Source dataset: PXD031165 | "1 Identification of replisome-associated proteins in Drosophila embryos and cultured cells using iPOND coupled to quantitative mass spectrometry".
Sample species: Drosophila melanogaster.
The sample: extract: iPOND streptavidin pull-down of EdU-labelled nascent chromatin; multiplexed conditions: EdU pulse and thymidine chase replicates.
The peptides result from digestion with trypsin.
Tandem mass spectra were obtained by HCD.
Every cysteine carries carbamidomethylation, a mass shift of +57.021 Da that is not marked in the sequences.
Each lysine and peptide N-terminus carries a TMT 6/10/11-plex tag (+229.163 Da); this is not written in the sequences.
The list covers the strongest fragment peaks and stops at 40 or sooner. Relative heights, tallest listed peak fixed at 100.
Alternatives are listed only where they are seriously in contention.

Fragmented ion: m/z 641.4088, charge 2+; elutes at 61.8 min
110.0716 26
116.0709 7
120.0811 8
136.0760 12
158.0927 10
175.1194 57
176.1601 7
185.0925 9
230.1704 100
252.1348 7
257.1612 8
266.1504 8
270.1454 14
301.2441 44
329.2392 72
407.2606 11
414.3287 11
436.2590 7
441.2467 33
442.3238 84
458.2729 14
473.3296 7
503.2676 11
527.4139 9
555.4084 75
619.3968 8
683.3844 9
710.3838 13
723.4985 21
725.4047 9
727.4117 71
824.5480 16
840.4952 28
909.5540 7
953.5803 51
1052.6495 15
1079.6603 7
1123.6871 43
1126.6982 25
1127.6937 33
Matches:
- VIIPATPSVR (99%)
Chemical formula: C56[13C]4H105N14[15N]O15; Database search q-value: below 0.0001; Protein: Dihydrolipoamide acetyltransferase component of pyruvate dehydrogenase complex (Dbct, Q9VXY3); Organism: Drosophila melanogaster; Precursor neutral mass: 1280.803 Da; Order taken from the database: P4-A5, P7-V9
Peak labels:
158.0927 → y1-NH3+
175.1194 → y1+
185.0925 → int PS
230.1704 → intact tag
252.1348 → int PAT-H2O
257.1612 → y2-NH3+
270.1454 → int PAT
301.2441 → a1+
329.2392 → b1+
414.3287 → a2+
441.2467 → y4-NH3+
442.3238 → b2+
458.2729 → y4+
527.4139 → a3+
555.4084 → b3+
710.3838 → y7-NH3+
723.4985 → b5+
727.4117 → y7+
824.5480 → b6+
840.4952 → y8+
953.5803 → y9+